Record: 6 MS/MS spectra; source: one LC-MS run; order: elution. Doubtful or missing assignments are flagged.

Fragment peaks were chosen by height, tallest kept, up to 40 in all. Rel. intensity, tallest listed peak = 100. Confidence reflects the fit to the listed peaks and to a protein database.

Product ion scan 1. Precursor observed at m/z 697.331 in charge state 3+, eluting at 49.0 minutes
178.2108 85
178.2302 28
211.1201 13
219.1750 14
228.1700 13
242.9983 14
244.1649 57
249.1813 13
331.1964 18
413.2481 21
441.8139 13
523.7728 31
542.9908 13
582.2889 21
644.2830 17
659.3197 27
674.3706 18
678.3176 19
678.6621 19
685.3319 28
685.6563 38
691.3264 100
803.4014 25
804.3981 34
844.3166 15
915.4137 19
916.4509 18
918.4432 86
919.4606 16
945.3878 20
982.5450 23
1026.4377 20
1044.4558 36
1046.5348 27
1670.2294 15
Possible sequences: {"GGSGSHNW[Trp->Kynurenin]GTVKDELTESPK": 0.85, "another sequence or form": 0.15}
Modified residues: oxidation to kynurenine on W8
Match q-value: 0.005
Neutral mass: 2088.971 Da
Annotation: internal VK at 228.1700, y(2) at 244.1649, y(3) at 331.1964, y(9)++ at 523.7728, b(13)++ at 644.2830, y(18)+++ at 659.3197, y(6) at 674.3706, precursor-H2O+++ at 691.3264, y(7) at 803.4014, y(14)++ at 804.3981, b(9) at 844.3166, b(18)-NH3++ at 915.4137, y(16)++ at 916.4509, y(8) at 918.4432, b(10) at 945.3878, b(11)-H2O at 1026.4377, b(11) at 1044.4558, y(9) at 1046.5348

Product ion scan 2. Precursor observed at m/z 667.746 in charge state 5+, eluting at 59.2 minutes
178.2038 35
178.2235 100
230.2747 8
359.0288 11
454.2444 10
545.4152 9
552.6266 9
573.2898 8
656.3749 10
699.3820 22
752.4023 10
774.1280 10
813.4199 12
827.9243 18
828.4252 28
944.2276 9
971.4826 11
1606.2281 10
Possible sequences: {"KIPVFHN[Deamidated]GSTPTLGETPK[GG]EAAHHAGPELQR": 0.55, "another sequence or form": 0.45}
Neutral mass: 3333.694 Da
Annotation: y(8)++ at 454.2444, y(6) at 699.3820, y(7)-H2O at 752.4023, y(14)++ at 827.9243, y(14)++ 13C at 828.4252, y(17)++ at 971.4826

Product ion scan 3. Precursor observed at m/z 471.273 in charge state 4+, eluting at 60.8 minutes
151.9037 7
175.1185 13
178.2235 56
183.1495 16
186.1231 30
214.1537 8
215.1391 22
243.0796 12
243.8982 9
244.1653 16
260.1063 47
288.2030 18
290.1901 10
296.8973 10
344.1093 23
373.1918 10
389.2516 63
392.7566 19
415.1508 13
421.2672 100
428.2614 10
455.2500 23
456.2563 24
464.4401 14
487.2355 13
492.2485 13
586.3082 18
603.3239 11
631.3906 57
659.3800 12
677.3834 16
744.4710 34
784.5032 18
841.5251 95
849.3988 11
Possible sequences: {"MQLNVK[GG]NVPLK[GG]TIR": 0.90}
Modified residues: a diglycine remnant of ubiquitin on K6 and a diglycine remnant of ubiquitin on K11
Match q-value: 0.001
Neutral mass: 1881.063 Da
Annotation: y(1) at 175.1185, y(3)-H2O++ at 186.1231, internal TI at 215.1391, b(2)-NH3 at 243.0796, b(2) at 260.1063, y(2) at 288.2030, b(3) at 373.1918, y(3) at 389.2516, y(6)++ at 421.2672, internal NVK[GG] at 456.2563, b(4) at 487.2355, b(5) at 586.3082, y(4) at 631.3906, y(5) at 744.4710, y(6) at 841.5251

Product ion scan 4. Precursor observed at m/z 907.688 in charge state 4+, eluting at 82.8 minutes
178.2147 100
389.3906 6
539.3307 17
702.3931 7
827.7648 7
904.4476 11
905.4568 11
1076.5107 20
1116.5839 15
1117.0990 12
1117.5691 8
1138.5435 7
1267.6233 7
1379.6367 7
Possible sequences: {"FLK[GG]SGDAAIVDMVPGK[GG]PM[Oxidation]C[Carbamidomethyl]VESFSDYPPLGR": 0.15, "FLK[GG]SGDAAIVDM[Oxidation]VPGK[GG]PMC[Carbamidomethyl]VESFSDYPPLGR": 0.10, "another sequence or form": 0.75}
Same sequence; the site is what is uncertain.
Neutral mass: 3626.723 Da
Annotation, assuming the first: y(5) at 539.3307, y(6) at 702.3931, b(8) at 904.4476, b(8) 13C at 905.4568, b(10) at 1116.5839, y(10) at 1138.5435

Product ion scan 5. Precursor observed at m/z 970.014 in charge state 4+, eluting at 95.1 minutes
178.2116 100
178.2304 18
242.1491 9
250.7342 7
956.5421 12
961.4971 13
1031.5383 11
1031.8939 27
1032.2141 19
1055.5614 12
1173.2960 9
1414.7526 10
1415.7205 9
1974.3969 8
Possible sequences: {"LQSDDILPLGKDSGPLSDPITGK[GG]PYVPLLEAEEVR isolated at M+1": 0.30, "LQSDDILPLGK[GG]DSGPLSDPITGKPYVPLLEAEEVR isolated at M+1": 0.30, "another sequence or form": 0.40}
Same sequence; the site is what is uncertain.
Neutral mass: 3876.027 Da (M+1 peak)
Annotation, assuming the first: b(2) at 242.1491, b(20)++ at 1031.5383, y(9) at 1055.5614, y(12) at 1414.7526

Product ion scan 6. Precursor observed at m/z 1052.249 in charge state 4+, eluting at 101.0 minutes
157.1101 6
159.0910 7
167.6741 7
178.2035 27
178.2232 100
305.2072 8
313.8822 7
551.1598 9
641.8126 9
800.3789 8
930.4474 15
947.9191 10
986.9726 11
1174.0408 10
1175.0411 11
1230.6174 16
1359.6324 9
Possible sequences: {"IEK[GG]ATDGSLQSEDWALNMEIC[Carbamidomethyl]DIINETEEGPKDALR isolated at M+1": 0.55, "another sequence or form": 0.45}
Neutral mass: 4204.967 Da (M+1 peak)
Annotation: y(1)-H2O at 157.1101, immonium W at 159.0910, y(16)++ at 930.4474, b(17)++ at 986.9726, y(20)++ at 1174.0408

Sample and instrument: The sample originates from Homo sapiens. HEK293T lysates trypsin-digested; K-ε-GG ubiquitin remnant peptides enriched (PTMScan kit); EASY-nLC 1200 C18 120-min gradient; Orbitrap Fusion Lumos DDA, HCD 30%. Sample conditions: strain: HEK293T; material: cells; genotype: mysterin RING finger and ATPase mutant (H4014N/K2426A/K2775A) overexpression; extract: K-ε-GG ubiquitin remnant peptide enrichment. Proteins were cut into peptides with trypsin. Which instrument and fragmentation? Orbitrap Fusion Lumos and HCD.